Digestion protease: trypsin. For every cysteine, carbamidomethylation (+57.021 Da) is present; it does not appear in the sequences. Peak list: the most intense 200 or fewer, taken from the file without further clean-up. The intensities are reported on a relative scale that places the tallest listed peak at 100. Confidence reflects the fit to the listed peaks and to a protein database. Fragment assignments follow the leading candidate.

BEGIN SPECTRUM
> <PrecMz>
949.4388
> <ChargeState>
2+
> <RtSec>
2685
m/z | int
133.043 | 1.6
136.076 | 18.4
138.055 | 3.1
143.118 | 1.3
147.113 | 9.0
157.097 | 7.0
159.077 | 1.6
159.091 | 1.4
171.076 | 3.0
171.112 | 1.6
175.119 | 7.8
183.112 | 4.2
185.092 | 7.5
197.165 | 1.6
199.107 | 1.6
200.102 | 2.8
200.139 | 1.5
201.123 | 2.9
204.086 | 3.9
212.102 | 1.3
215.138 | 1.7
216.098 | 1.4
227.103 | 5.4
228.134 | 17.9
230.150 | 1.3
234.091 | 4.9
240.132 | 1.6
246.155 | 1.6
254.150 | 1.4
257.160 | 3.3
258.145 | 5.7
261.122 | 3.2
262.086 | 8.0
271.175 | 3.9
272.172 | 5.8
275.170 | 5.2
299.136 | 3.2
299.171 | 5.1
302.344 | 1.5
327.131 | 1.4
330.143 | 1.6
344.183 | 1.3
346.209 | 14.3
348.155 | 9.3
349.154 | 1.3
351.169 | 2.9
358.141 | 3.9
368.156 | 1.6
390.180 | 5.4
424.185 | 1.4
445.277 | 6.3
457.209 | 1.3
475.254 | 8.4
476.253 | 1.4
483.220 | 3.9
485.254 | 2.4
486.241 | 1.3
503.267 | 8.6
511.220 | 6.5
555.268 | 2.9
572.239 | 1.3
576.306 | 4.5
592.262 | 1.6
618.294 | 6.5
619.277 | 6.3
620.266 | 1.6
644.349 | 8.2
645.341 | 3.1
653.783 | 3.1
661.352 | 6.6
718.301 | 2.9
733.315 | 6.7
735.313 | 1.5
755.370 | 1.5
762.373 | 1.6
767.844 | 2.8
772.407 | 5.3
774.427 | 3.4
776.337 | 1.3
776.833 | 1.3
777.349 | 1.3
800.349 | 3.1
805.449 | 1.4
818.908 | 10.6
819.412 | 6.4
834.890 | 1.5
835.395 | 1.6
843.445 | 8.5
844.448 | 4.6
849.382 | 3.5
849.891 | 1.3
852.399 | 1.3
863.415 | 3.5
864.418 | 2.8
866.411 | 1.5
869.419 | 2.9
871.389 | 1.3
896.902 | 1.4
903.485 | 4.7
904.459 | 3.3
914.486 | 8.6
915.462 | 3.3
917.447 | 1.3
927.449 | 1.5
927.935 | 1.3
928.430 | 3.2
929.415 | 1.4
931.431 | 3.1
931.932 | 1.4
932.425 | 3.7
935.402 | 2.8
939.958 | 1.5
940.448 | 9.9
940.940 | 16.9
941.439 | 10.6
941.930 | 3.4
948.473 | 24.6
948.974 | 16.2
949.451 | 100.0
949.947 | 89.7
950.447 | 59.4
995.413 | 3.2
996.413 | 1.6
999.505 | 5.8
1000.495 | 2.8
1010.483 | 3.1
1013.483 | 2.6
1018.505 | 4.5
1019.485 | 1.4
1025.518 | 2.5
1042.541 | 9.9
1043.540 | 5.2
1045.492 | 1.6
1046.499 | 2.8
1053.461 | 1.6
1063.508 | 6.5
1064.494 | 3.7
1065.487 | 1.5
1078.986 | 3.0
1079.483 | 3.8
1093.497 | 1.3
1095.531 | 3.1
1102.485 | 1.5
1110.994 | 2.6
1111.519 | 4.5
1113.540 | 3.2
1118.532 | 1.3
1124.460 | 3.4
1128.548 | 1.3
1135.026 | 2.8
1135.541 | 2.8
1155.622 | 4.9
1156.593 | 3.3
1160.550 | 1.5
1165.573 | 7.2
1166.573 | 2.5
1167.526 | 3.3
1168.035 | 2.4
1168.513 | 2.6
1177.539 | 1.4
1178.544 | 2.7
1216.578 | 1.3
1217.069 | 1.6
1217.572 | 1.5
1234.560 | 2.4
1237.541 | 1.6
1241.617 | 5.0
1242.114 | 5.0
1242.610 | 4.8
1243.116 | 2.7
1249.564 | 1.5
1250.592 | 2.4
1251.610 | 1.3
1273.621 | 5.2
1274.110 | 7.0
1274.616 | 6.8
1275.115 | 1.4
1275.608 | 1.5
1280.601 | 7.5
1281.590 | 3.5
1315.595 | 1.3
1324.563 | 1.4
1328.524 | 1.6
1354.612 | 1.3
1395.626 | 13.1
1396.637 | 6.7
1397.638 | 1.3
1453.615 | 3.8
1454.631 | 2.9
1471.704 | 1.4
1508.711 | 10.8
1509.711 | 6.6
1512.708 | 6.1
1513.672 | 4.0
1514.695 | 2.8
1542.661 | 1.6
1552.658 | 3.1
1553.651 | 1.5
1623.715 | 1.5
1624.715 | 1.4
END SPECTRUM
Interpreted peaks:
147.113  y1+ +K
275.170  y2+ +Q
346.209  y3+ +A
445.277  y4+ +V
661.352  y6+ +SE
903.485  y8+ +EL
1018.505  y9+ +D
1165.573  y10+ +F
1280.601  y11+ +D
1395.626  y12+ +D
1508.711  y13+ +L
818.908  y14++ +K
262.086  b2+ +CT
390.180  b3+ +K
503.267  b4+ +L
618.294  b5+ +D
733.315  b6+ +D
995.413  b8+ +FD
1124.460  b9+ +E
1237.541  b10+ +L
619.277  b10++
1324.563  b11+ +S
1453.615  b12+ +E
1623.715  b14+ +VA
257.160  y2-H2O+
258.145  y2-NH3+
1000.495  y9-H2O+
485.254  b4-H2O+
486.241  b4-NH3+
653.783  b11-H2O++
718.301  b12-H2O++
767.844  b13-H2O++
133.043  a1+
234.091  a2+
940.448  precursor-H2O++
940.940  precursor-NH3++
949.451  precursor++
143.118  internal-VA-CO
171.112  internal-VA
183.112  internal-LS-H2O
200.102  internal-AQ
201.123  internal-LS
230.150  internal-TK
299.171  internal-VAQ
819.412  y14++ 13C
941.439  precursor-NH3++ 13C
949.947  precursor++ 13C
950.447  precursor++ 13C2
996.413  b8+ 13C
1166.573  y10+ 13C
1396.637  y12+ 13C
1397.638  y12+ 13C2
1509.711  y13+ 13C
1624.715  b14+ 13C
Plausible peptides: {"CTKLDDFDELSEVAQK": "90%"}
Formula: C80H128N20O31S; Calculated mass: 1896.8775 Da; Intensity explained: 51%; Cleavages seen: 14 of 15; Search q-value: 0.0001; Source protein: Carboxypeptidase A2 (CPA2, P48052); Protein positions: 320-335; Taxon: Homo sapiens; Measured neutral mass: 1896.863 Da; Residues whose order the peaks leave open: C1-T2